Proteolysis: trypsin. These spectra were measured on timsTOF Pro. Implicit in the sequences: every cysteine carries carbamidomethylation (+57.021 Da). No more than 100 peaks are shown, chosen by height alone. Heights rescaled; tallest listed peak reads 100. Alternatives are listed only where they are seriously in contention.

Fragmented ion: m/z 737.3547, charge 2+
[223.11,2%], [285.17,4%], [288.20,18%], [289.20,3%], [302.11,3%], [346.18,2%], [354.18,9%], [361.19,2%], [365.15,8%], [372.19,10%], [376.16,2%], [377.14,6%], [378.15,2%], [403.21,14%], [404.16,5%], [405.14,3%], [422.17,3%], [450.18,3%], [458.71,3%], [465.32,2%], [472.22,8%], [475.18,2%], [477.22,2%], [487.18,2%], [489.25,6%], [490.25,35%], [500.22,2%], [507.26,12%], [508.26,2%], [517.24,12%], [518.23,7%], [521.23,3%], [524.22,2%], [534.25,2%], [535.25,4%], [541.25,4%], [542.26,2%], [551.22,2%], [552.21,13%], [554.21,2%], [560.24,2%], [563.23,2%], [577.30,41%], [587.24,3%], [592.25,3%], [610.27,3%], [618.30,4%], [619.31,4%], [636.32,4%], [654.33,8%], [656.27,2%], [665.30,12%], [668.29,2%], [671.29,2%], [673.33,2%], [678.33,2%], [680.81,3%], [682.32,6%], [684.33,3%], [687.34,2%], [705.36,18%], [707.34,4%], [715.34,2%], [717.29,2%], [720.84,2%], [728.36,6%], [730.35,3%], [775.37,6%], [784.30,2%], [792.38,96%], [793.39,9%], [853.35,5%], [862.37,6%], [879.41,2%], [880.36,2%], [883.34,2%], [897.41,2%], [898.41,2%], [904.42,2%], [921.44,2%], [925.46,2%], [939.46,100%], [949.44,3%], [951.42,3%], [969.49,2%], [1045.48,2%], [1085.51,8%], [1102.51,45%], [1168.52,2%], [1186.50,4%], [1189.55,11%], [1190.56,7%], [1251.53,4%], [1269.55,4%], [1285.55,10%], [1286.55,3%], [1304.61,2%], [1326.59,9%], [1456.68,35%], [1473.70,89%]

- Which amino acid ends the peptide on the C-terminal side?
  That is arginine (R).

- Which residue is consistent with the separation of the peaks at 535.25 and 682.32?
  The gap equals 147.07 and corresponds to phenylalanine (F), which has a residue mass of 147.07.

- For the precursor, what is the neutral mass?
  Mass (neutral) 1472.695 Da, computed as (m/z − 1.00728) × 2.

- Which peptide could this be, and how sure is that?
  LGNSYFSQSSDLR
Reliability: 99%

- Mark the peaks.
  y2 = 288.20, b4-H2O = 354.18, NSY internal = 365.15, b4 = 372.19, a5 = 507.26, b5-H2O = 517.24, b5-NH3 = 518.23, b5 = 535.25, y5 = 577.30, a6 = 654.33, b6-NH3 = 665.30, y12²⁺ = 680.81, b6 = 682.32, y6-H2O = 687.34, y6 = 705.36, p-H2O²⁺ = 728.36, y7-NH3 = 775.37, y7 = 792.38, y7 iso1 = 793.39, b8-H2O = 879.41, b8 = 897.41, b8 iso1 = 898.41, y8-H2O = 921.44, y8 = 939.46, y9-NH3 = 1085.51, y9 = 1102.51, b11 = 1186.50, y10 = 1189.55, y10 iso1 = 1190.56, p = 1473.70

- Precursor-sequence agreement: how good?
  +3.6 ppm, based on a calculated m/z of 737.3521.

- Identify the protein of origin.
  Calcineurin-like phosphoesterase (SAMN05444388_102505, A0A1M5JGP1), residues 1155 to 1167.